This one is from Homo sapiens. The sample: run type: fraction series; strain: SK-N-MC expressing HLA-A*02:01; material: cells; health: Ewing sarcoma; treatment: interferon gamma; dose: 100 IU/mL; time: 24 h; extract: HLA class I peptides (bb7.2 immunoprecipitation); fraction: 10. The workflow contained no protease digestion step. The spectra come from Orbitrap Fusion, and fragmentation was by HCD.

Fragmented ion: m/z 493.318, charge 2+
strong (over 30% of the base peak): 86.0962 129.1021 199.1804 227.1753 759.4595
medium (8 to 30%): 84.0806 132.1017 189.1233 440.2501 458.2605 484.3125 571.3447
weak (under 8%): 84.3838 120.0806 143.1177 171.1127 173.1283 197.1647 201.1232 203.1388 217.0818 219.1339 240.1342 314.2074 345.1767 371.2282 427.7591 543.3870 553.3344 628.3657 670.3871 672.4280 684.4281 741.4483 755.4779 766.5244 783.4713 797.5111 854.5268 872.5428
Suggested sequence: LLSEKILGL (0.99)
Explained intensity: 81%
Annotation: 84.0806 (imm K-17); 86.0962 (imm L/I); 132.1017 (y1); 171.1127 (y2-18); 173.1283 (int(LS-28)); 189.1233 (y2); 199.1804 (a2); 201.1232 (int(LS)); 217.0818 (int(SE)); 227.1753 (b2); 314.2074 (b3); 345.1767 (int(SEK)); 371.2282 (y7-18^2+); 458.2605 (int(LSEK)); 484.3125 (p-18^2+); 543.3870 (y5); 553.3344 (b5-18); 571.3447 (b5); 672.4280 (y6); 684.4281 (b6); 741.4483 (y7-18); 759.4595 (y7); 797.5111 (b7); 854.5268 (b8); 872.5428 (y8)